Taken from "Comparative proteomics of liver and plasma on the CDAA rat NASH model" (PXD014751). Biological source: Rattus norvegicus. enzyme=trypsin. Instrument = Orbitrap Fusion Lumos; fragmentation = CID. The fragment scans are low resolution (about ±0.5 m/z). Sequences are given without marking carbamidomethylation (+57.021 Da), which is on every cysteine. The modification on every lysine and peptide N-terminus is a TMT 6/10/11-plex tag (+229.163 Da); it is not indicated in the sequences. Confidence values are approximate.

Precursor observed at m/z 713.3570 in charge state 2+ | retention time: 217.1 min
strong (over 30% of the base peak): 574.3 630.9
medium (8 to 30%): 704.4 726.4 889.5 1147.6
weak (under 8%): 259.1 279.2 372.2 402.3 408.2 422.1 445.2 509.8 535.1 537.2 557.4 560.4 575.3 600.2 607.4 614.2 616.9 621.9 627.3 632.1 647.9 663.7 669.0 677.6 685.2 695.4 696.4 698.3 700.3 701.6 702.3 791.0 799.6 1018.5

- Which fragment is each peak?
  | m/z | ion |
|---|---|
| 279.2 | y(2) +LF |
| 408.2 | y(3) +E |
| 537.2 | y(4) +E |
| 700.3 | y(5) +Y |
| 726.4 | b(5) |
| 889.5 | b(6) +Y |
| 1018.5 | b(7) +E |
| 1147.6 | b(8) +E |
| 259.1 | a(1) |
| 704.4 | precursor-H2O 2+ |

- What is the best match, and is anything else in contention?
  GDPQVYEELF [99%]

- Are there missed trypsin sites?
  No.

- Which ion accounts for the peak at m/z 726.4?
  m/z 726.4, ion b(5), the first 5 residues (GDPQV), charge 1+.